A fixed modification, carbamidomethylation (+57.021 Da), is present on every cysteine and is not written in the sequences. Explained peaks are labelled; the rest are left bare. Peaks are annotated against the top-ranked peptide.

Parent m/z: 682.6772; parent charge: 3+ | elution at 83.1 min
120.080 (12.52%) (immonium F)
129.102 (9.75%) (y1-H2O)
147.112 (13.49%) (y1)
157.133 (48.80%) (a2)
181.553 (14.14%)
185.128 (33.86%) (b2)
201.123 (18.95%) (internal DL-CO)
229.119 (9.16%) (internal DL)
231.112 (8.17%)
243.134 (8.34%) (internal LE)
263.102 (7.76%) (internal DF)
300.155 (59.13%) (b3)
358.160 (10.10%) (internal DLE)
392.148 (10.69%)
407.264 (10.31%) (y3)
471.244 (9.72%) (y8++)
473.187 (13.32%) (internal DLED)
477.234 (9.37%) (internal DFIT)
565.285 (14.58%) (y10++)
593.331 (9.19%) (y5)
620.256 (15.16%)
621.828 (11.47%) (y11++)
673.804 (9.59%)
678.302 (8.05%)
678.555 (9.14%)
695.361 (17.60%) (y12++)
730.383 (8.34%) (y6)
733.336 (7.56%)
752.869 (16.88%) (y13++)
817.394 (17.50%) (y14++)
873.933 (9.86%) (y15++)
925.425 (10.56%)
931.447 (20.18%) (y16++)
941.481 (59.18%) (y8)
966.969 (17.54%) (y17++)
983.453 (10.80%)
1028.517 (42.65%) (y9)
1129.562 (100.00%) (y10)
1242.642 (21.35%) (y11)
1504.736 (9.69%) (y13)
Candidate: LADLEDFITSPNHADFLK
Probability: 99%
Chemical formula: C93H140N22O30 | Theoretical neutral mass: 2045.0106 Da | Mass error: -0.4 ppm | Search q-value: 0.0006 | Measured neutral mass: 2045.010 Da | Residues whose order the peaks leave open: P11-N12, A14-D15, F16-L17

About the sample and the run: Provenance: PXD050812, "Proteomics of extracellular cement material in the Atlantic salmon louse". organism=Lepeophtheirus salmonis. The study characterises major vault protein paralogues in the salmon louse and their expression across tissues. A single gel band at about 100 kDa from cement of adult female lice was analysed by proteomics to identify the protein. Sample conditions: material: cement (egg string material); time: adult female; extract: SDS-PAGE gel band at 100 kDa. Proteins were proteolysed with trypsin. Instrument = Orbitrap Eclipse; fragmentation = HCD.